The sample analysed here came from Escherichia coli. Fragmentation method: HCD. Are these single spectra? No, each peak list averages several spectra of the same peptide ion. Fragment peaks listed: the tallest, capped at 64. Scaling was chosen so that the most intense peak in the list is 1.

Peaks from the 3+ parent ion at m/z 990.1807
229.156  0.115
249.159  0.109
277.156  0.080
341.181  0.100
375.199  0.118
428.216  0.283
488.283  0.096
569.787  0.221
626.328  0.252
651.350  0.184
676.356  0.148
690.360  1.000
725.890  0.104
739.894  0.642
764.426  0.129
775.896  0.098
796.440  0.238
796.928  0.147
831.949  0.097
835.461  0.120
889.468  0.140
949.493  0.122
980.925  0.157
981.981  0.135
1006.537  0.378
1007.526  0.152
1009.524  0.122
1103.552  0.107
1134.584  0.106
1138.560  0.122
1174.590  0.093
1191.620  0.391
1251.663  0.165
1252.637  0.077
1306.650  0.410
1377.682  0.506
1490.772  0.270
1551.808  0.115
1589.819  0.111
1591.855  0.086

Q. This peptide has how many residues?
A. Residue count: 26.

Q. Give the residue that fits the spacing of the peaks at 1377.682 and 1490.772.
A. The gap is 113.090, which matches leucine or isoleucine (L/I), residue mass 113.084.

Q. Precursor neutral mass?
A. A neutral mass of 2967.520 Da follows from (m/z − 1.00728) × 3.

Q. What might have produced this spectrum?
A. YLENPRHVEIQVLADGQGNAIYLAER
Certainty: near certain, 99%

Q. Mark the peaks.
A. 375.199 = y3+ | 488.283 = y4+ | 651.350 = y5+ | 764.426 = y6+ | 835.461 = y7+ | 949.493 = y8+ | 1006.537 = y9+ | 1134.584 = y10+ | 1191.620 = y11+ | 1306.650 = y12+ | 1377.682 = y13+ | 1490.772 = y14+ | 1589.819 = y15+ | 277.156 = b2+ | 1009.524 = b8+ | 1138.560 = b9+ | 569.787 = b9++ | 1251.663 = b10+ | 626.328 = b10++ | 690.360 = b11++ | 739.894 = b12++ | 1591.855 = b13+ | 796.440 = b13++ | 831.949 = b14++ | 889.468 = b15++ | 981.981 = b17++ | 1174.590 = y11-NH3+ | 249.159 = a2+ | 1007.526 = y9+ iso1

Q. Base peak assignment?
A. The ion b11++ accounts for m/z 690.360: the first 11 residues (YLENPRHVEIQ), charge 2+.

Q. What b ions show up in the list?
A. b2, b8, b9, b10, b11, b12, b13, b14, b15 and b17.